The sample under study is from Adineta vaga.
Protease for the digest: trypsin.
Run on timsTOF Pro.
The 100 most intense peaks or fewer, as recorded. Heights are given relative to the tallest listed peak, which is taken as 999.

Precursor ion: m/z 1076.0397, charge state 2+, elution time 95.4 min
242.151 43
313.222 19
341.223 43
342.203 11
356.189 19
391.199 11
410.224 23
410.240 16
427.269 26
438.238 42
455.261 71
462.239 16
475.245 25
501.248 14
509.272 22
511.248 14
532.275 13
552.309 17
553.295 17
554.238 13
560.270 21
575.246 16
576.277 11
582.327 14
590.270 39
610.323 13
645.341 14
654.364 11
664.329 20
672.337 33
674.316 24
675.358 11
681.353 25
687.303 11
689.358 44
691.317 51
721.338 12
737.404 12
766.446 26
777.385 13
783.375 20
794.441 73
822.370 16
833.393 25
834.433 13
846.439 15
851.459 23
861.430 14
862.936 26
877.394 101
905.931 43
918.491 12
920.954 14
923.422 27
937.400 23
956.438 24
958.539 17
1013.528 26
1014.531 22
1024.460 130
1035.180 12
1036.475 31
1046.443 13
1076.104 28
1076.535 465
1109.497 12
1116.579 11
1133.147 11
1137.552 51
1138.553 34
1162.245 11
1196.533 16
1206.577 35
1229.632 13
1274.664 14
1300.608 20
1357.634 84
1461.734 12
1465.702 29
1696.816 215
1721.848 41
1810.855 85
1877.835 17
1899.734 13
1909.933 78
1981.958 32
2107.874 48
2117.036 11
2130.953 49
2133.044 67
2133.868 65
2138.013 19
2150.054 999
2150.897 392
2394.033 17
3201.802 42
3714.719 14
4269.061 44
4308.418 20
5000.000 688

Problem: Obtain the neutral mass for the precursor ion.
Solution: In daltons, 2150.065, from (m/z − 1.00728) × 2.

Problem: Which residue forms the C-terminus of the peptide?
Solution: The residue is arginine (R).

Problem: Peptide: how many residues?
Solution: A total of 18 residues.

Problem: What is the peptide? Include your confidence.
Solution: GIAVNPELGYIFWTDWNR [high, 99%]

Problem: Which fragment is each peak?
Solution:
* 242.151 = b3
* 313.222 = a4
* 341.223 = b4
* 427.269 = a5
* 438.238 = b5-NH3
* 455.261 = b5
* 475.245 = y3
* 552.309 = b6
* 560.270 = int. PELGY
* 590.270 = y4
* 664.329 = b7-NH3
* 681.353 = b7
* 691.317 = y5
* 766.446 = a8
* 794.441 = b8
* 834.433 = b9-NH3
* 851.459 = b9
* 877.394 = y6
* 905.931 = y14^2
* 1024.460 = y7
* 1137.552 = y8
* 1138.553 = y8 13C
* 1274.664 = b12
* 1300.608 = y9
* 1357.634 = y10
* 1696.816 = y13
* 1810.855 = y14
* 1909.933 = y15

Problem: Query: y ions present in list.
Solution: y3, y4, y5, y6, y7, y8, y9, y10, y13, y14 and y15.

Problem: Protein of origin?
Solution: Nidogen (JYZ213_LOCUS3807, A0A813QW49, Adineta steineri), residues 1036 to 1053; number of other genes with the same peptide: 6.

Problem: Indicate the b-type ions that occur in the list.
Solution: b3, b4, b5, b6, b7, b8, b9 and b12.

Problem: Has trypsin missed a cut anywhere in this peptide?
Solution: None.